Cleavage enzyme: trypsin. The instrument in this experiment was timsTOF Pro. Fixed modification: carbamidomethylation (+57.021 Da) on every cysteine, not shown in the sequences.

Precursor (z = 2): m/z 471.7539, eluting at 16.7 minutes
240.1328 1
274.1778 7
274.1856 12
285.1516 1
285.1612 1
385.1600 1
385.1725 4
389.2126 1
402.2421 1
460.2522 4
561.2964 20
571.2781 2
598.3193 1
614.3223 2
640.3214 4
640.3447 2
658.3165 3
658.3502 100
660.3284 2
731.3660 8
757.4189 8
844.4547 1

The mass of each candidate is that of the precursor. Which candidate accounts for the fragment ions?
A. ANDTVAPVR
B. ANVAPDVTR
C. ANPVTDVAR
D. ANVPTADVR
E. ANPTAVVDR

Candidate D.

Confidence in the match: 99%
Peak identities: 274.19 [y2] | 285.15 [b3] | 385.17 [PTAD internal] | 389.21 [y3] | 460.25 [y4] | 561.30 [y5] | 640.34 [y6-H2O] | 658.35 [y6] | 757.42 [y7]